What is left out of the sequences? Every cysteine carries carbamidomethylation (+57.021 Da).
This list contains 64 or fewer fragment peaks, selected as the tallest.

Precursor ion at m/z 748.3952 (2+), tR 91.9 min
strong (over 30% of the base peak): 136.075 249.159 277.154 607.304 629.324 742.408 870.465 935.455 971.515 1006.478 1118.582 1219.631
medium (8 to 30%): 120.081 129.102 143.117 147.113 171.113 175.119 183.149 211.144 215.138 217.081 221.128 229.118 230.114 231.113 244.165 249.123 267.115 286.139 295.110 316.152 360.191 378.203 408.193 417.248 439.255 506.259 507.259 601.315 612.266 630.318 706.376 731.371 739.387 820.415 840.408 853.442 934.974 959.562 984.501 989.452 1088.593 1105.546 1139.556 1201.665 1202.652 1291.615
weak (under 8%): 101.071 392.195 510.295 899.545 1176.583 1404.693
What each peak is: 175.119 (y1 +R) | 629.324 (y5) | 742.408 (y6 +L) | 870.465 (y7 +Q) | 971.515 (y8 +T) | 1118.582 (y9 +F) | 1219.631 (y10 +T) | 277.154 (b2 +YL) | 378.203 (b3 +T) | 853.442 (y7-NH3) | 601.315 (y10-H2O++) | 360.191 (b3-H2O) | 507.259 (b4-H2O) | 249.159 (a2) | 739.387 (precursor-H2O++) | 183.149 (internal LP-CO) | 211.144 (internal LP) | 215.138 (internal LT) | 221.128 (internal TF-CO) | 229.118 (internal EV) | 230.114 (internal TQ) | 231.113 (internal TF-H2O) | 249.123 (internal TF) | 439.255 (internal LPEV) | 101.071 (imm(Q)) | 120.081 (imm(F)) | 136.075 (imm(Y))
First choice: YLTFTQLPEVER (about even); or YLTFTQLPDIER (less likely)
Precursor neutral mass: 1494.776 Da

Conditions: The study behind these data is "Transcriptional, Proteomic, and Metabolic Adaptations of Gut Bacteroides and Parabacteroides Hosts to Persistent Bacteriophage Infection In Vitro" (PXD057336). Enzymatic digestion was performed using trypsin. The spectra come from Orbitrap Exploris 480, and fragmentation was by HCD.